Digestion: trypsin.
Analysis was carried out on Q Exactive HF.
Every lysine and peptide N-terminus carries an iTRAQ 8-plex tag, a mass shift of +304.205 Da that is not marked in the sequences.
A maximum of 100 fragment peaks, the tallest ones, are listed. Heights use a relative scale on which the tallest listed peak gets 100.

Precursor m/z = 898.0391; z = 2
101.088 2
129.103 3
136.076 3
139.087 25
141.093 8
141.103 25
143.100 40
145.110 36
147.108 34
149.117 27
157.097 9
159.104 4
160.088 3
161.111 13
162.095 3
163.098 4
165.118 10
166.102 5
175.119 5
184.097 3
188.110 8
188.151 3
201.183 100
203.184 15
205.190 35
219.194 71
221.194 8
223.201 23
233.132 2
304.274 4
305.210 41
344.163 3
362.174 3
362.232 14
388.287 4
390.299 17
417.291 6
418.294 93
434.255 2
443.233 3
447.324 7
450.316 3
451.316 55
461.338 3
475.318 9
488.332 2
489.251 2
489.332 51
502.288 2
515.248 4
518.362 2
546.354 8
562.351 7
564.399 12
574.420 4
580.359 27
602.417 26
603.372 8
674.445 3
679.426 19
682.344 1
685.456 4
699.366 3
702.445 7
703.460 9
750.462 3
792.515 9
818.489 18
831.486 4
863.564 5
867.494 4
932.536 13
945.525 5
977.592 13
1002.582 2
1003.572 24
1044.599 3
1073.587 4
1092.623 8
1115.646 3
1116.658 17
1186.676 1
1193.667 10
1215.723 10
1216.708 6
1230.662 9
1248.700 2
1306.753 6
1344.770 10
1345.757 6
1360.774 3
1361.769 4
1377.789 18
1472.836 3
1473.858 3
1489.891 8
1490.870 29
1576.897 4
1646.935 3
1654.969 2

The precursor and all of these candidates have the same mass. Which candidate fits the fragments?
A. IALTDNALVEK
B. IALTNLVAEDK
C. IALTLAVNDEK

The answer is A.

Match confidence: confident
Peak identities: {"418.294": "b1", "451.316": "y1", "489.332": "b2", "305.210": "whole tag", "580.359": "y2", "602.417": "b3", "1003.572": "b7", "679.426": "y3", "1377.789": "y10", "818.489": "b5", "1116.658": "b8", "390.299": "a1", "977.592": "y6", "932.536": "b6", "1215.723": "b9", "1193.667": "y8", "1344.770": "b10", "792.515": "y4", "703.460": "b4", "1092.623": "y7", "562.351": "y2-H2O", "1306.753": "y9", "863.564": "y5", "685.456": "b4-H2O", "1361.769": "y10-NH3 isotope", "574.420": "a3", "461.338": "a2", "1360.774": "y10-NH3"}
Likely also present: GLAGVENVADLK, 2+, precursor 897.53. Ions: b2 475.318, b3 546.354, y2 564.399, b4 603.372, b5 702.445, y4 750.462, b6 831.486, b7 945.525, b8 1044.599, b10 1230.662